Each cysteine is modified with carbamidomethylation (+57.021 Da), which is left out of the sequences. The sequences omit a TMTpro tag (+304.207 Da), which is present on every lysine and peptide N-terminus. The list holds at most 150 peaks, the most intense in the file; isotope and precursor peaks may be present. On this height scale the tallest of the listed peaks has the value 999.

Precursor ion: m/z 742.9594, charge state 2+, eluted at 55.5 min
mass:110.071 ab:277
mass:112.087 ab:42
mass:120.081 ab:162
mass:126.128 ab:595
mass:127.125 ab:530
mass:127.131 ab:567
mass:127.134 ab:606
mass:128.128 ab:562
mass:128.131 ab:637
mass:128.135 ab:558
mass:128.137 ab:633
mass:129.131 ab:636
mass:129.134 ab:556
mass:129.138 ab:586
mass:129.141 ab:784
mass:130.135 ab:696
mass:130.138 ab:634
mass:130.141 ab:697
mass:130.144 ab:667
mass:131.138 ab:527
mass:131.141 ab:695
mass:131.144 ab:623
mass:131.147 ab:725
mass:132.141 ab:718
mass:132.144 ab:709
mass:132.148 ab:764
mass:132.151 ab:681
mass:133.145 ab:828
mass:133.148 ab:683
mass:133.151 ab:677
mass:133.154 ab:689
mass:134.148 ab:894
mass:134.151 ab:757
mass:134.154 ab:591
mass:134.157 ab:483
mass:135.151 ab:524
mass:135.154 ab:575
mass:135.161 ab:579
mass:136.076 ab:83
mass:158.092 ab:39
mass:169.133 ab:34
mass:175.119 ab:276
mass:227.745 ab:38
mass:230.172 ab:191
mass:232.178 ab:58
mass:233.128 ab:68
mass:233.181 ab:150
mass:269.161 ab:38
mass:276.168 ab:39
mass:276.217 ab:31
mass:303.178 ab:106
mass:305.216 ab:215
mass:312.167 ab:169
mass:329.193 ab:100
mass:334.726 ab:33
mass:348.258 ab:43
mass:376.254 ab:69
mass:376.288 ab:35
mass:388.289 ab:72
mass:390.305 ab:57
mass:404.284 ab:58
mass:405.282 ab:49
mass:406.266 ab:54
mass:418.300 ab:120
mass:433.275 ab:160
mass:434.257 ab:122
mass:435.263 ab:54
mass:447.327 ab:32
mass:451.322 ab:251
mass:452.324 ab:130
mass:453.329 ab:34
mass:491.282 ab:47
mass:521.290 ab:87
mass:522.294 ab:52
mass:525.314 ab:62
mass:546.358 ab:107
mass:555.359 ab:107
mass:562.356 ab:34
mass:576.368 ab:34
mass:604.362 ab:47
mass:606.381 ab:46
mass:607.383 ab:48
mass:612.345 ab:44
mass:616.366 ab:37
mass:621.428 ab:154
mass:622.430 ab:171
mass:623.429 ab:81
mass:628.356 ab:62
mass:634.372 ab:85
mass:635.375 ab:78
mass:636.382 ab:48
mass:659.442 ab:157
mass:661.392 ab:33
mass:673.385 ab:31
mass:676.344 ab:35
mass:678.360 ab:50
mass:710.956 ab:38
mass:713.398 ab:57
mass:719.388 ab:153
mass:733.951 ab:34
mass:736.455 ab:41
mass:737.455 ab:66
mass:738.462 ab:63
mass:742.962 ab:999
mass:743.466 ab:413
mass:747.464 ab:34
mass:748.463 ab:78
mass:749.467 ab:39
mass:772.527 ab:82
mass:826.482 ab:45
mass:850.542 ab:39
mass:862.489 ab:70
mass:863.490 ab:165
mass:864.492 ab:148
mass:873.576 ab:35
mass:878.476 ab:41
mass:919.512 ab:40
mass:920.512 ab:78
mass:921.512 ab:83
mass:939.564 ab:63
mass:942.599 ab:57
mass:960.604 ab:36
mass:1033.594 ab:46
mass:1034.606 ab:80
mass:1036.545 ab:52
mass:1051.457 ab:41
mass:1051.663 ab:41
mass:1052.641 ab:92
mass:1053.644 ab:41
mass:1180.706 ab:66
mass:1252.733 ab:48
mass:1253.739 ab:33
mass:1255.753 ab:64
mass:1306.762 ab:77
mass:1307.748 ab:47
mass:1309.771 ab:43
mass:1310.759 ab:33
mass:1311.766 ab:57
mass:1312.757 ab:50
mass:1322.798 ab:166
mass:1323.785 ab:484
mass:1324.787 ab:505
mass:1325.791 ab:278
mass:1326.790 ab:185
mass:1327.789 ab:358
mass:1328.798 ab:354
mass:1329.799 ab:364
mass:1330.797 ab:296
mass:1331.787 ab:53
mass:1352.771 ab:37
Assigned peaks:
y1 +R	175.119
y3 +PG	329.193
y5 +PV	525.314
y6 +S	612.345
y7 +T	713.398
y8 +L	826.482
y9 +L	939.564
y10 +L	1052.641
b1 +Q	433.275
b2 +L	546.358
b3 +L	659.442
b4 +L	772.527
b5 +T	873.576
b6 +S	960.604
y1-NH3	158.092
y3-NH3	312.167
b6-H2O	942.599
a1	405.282
precursor-H2O²⁺	733.951
precursor²⁺	742.962
imm(R-NH3)	112.087
whole tag	305.216
reporter ion	126.128
reporter ion	127.125
reporter ion	127.131
reporter ion	127.134
reporter ion	128.128
reporter ion	128.131
reporter ion	128.135
reporter ion	128.137
reporter ion	129.131
reporter ion	129.134
reporter ion	129.138
reporter ion	129.141
reporter ion	130.135
reporter ion	130.138
reporter ion	130.141
reporter ion	130.144
reporter ion	131.138
reporter ion	131.141
reporter ion	131.144
reporter ion	131.147
reporter ion	132.141
reporter ion	132.144
reporter ion	132.148
reporter ion	132.151
reporter ion	133.145
reporter ion	133.148
reporter ion	133.151
reporter ion	133.154
reporter ion	134.148
reporter ion	134.151
reporter ion	134.154
reporter ion	134.157
reporter ion	135.151
reporter ion	135.154
reporter ion	135.161
precursor²⁺ 13C	743.466
y10 13C	1053.644
Ranked matches:
#1 QLLLTSPVPGR	0.99
Modified residues: only the fixed ones
Formula: C61[13C]7H118N16[15N]2O18
Error: -0.3 ppm
Matched intensity: 75%
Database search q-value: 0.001
Species: Homo sapiens
Order not shown by the fragments: P7-V8, P9-G10
Likely interfering peptide: ESLIDGIK, 2+, precursor 741.96. Ions: y1 451.322, b2 521.290, y3 621.428, b3 634.372, y4 736.455, b4 747.464, b5 862.489, b6 919.512

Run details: This one is from Homo sapiens. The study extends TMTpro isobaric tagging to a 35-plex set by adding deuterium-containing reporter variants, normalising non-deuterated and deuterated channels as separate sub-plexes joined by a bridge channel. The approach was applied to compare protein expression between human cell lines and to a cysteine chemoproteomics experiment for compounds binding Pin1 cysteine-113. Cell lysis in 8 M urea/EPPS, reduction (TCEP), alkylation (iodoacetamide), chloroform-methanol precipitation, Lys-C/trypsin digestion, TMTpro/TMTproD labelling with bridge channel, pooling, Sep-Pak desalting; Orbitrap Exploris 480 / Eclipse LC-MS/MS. Conditions of this sample: material: cells. Protease for the digest: trypsin. MS2 fragmentation method: HCD.